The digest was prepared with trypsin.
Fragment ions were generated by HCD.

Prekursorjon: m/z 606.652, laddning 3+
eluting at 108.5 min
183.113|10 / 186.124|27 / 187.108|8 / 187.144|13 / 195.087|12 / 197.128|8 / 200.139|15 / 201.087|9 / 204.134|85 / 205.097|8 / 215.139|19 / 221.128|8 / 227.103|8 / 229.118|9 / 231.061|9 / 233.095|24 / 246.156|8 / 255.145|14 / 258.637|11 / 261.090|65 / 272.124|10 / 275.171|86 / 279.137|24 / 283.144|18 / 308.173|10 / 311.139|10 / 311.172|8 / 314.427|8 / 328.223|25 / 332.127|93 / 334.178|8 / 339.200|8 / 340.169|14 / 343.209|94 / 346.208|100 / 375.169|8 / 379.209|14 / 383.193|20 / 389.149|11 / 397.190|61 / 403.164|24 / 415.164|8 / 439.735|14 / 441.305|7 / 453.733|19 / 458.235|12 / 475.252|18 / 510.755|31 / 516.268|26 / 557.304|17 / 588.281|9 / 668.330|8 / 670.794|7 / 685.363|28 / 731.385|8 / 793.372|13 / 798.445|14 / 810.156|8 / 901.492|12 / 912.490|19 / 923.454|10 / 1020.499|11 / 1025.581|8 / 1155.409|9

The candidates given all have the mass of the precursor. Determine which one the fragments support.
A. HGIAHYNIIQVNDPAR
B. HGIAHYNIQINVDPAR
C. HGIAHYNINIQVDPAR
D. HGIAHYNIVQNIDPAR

C: HGIAHYNINIQVDPAR. The number of matched b and y ions is 14 for A, 15 for B, 19 for C and 15 for D.

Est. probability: 0.99
Annotation: 195.087 = b2, 246.156 = y2, 258.637 = b5++, 308.173 = b3, 334.178 = y6-H2O++, 340.169 = b6++, 343.209 = y3, 379.209 = b4, 383.193 = internal VDPA, 397.190 = b7++, 453.733 = b8++, 458.235 = y4, 510.755 = b9++, 516.268 = b5, 557.304 = y5, 668.330 = y6-NH3, 685.363 = y6, 793.372 = b7, 798.445 = y7, 912.490 = y8, 1020.499 = b9, 1025.581 = y9